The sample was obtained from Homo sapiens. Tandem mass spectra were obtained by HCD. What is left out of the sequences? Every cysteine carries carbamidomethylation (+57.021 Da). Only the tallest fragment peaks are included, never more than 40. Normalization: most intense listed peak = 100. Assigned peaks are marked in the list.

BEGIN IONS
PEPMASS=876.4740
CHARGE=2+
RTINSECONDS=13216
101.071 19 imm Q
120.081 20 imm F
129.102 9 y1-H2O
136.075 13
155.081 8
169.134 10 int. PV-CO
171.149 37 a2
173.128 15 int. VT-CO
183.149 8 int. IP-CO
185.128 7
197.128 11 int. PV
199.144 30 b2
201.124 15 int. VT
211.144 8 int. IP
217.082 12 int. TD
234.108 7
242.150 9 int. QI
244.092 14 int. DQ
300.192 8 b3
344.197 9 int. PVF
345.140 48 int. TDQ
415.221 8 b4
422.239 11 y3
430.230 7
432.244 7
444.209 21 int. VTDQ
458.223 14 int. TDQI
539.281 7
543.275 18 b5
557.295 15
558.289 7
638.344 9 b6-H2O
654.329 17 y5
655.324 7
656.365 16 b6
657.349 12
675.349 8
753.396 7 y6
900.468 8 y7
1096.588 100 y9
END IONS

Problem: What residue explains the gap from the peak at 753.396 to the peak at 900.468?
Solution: Observed 147.072, residue mass 147.068, matched to phenylalanine (F).

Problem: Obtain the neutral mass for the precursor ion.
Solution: By the relation M = (m/z − 1.00728) × 2, M is 1750.933 Da.

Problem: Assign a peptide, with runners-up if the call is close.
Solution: {"VVTDQIPVFVTMFQK": "confident, 99%"}

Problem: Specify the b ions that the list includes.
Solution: b2, b3, b4, b5 and b6.